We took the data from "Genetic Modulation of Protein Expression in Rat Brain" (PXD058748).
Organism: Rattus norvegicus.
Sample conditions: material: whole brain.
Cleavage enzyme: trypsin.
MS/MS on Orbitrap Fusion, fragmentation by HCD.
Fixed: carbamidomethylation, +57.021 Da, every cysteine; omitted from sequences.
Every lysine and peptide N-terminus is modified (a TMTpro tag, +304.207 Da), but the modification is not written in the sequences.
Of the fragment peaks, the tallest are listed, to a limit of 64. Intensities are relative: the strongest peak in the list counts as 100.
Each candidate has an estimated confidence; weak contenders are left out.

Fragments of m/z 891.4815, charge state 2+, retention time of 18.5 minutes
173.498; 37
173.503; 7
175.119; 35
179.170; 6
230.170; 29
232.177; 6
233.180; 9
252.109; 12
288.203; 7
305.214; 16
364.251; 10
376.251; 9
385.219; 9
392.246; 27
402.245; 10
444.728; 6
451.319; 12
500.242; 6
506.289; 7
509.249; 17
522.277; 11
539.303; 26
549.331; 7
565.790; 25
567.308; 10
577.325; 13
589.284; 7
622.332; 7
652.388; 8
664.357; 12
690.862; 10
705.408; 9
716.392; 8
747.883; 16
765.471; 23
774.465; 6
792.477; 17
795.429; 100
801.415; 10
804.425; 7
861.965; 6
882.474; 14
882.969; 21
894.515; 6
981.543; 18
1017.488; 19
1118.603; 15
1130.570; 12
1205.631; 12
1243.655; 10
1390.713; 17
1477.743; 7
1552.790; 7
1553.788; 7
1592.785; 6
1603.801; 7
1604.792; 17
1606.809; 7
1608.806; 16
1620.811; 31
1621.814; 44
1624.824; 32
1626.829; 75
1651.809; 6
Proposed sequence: SGGASHSELIHNLR (prob. 0.99)
PTMs: only the fixed ones; Chemical formula: C69[13C]7H125N23[15N]2O24; Monoisotopic mass: 1780.9505 Da; Backbone bonds with an ion: 12 of 13; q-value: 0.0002; Protein match: Protein-L-isoaspartate(D-aspartate) O-methyltransferase (Pcmt1, P22062); Residues: 5-18; Measured neutral mass: 1780.948 Da; Residues whose order the peaks leave open: none
Peak assignments: y(1)+ 175.12; HN internal 252.11; y(2)+ 288.20; tag ion 305.21; a(1)+ 364.25; y(3)-NH3+ 385.22; b(1)+ 392.25; y(3)+ 402.25; b(7)++ 444.73; b(8)-H2O++ 500.24; b(3)+ 506.29; b(8)++ 509.25; y(4)-NH3+ 522.28; y(4)+ 539.30; a(4)+ 549.33; b(9)++ 565.79; b(4)+ 577.33; b(10)++ 622.33; y(5)+ 652.39; b(5)+ 664.36; b(11)++ 690.86; b(12)++ 747.88; y(6)+ 765.47; b(6)+ 801.42; b(13)++ 804.43; prec-H2O++ 882.47; prec-NH3++ 882.97; y(7)+ 894.52; y(8)+ 981.54; b(8)+ 1017.49; y(9)+ 1118.60; b(9)+ 1130.57; y(10)+ 1205.63; b(10)+ 1243.66; y(13)+ 1390.71; b(12)-NH3+ 1477.74